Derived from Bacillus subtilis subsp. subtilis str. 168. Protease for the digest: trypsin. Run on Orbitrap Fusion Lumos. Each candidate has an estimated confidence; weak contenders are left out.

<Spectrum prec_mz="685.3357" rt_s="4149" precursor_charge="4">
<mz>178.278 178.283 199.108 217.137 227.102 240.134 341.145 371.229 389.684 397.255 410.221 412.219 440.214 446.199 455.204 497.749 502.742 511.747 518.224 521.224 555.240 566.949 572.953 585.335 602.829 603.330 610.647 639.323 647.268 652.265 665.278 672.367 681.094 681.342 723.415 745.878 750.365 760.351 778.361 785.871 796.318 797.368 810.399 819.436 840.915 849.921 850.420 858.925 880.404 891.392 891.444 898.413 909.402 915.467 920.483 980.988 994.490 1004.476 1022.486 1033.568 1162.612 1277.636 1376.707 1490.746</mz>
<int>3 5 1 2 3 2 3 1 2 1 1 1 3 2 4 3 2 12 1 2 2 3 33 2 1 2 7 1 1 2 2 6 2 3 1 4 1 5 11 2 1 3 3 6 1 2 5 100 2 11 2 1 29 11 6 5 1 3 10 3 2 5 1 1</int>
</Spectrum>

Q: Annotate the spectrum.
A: 397.255 (y3) | 585.335 (y5) | 672.367 (y6) | 819.436 (y7) | 410.221 (y7^2) | 920.483 (y8) | 1033.568 (y9) | 1162.612 (y10) | 1277.636 (y11) | 639.323 (y11^2) | 1376.707 (y12) | 1490.746 (y13) | 745.878 (y13^2) | 810.399 (y14^2) | 858.925 (y15^2) | 572.953 (y15^3) | 915.467 (y16^2) | 610.647 (y16^3) | 980.988 (y17^2) | 665.278 (b5) | 778.361 (b6) | 389.684 (b6^2) | 909.402 (b7) | 455.204 (b7^2) | 1022.486 (b8) | 511.747 (b8^2) | 849.921 (y15-18^2) | 850.420 (y15-17^2) | 240.134 (b2-18) | 518.224 (b4-18) | 647.268 (b5-18) | 760.351 (b6-18) | 891.392 (b7-18) | 446.199 (b7-18^2) | 1004.476 (b8-18) | 502.742 (b8-18^2) | 750.365 (a6) | 994.490 (a8) | 199.108 (internal PE-28) | 227.102 (internal PE) | 341.145 (internal PEN) | 440.214 (internal PENV) | 521.224 (internal YDEL) | 555.240 (internal PENVD)

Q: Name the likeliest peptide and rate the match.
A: EKYDELMLPENVDELTFSSTHLK, probability 0.99

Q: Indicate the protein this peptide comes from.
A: Quinol oxidase subunit 2 (qoxA, P34957), residues 251 to 273.

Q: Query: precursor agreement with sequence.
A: Calc. m/z 685.3362, error -0.7 ppm.

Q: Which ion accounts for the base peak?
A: m/z 858.925 = y15^2; the last 15 residues (PENVDELTFSSTHLK), charge 2+.

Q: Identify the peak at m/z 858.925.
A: Peak m/z 858.925 -> y15^2: the last 15 residues (PENVDELTFSSTHLK), charge 2+.